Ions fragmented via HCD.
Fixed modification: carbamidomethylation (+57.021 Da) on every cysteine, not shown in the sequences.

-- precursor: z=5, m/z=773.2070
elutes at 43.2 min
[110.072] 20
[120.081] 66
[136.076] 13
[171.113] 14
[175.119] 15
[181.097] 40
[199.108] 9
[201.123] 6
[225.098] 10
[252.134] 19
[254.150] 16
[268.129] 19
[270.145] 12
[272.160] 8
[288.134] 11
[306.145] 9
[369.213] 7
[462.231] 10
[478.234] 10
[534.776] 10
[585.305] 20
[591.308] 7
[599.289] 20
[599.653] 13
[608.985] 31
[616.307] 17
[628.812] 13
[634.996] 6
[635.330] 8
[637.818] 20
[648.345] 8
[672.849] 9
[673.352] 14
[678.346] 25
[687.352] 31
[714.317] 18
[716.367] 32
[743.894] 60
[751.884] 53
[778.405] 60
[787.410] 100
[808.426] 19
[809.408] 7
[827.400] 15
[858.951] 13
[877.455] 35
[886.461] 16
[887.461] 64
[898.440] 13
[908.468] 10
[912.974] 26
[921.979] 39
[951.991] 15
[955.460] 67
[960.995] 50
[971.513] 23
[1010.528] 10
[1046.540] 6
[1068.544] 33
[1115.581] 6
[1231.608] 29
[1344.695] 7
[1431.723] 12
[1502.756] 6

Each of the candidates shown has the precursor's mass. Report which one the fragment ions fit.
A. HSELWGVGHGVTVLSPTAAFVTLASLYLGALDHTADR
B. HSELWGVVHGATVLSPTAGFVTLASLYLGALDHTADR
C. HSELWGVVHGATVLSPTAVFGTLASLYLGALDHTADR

Answer: C

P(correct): 0.99
Annotated peaks:
110.07 Imm-H
120.08 Imm-F
136.08 Imm-Y
171.11 int(AV)
175.12 y1
181.10 y3^2+
199.11 int(PT)
201.12 int(TV)
225.10 b2
252.13 int(PTA-H2O)
254.15 int(ATV-H2O)
270.15 int(PTA)
272.16 int(ATV)
288.13 int(FGT-H2O)
306.15 int(FGT)
369.21 int(PTAV)
462.23 y4
478.23 y9^2+
534.78 y10^2+
591.31 b17^3+
599.29 y5
616.31 y11^2+
628.81 b12-H2O^2+
637.82 b12^2+
672.85 y12^2+
673.35 y12^2+ isotope
678.35 b13-H2O^2+
687.35 b13^2+
714.32 y6
716.37 y13^2+
743.89 b14^2+
751.88 y14^2+
778.41 b15-H2O^2+
787.41 b15^2+
808.43 y15^2+
827.40 y7
858.95 y16^2+
877.46 b17-H2O^2+
886.46 b17^2+
887.46 y17^2+
898.44 y8
908.47 b8
912.97 b18-H2O^2+
921.98 b18^2+
951.99 y18-H2O^2+
955.46 y9
961.00 y18^2+
971.51 b19^2+
1010.53 y19^2+
1068.54 y10
1231.61 y11
1344.70 y12
1431.72 y13
1502.76 y14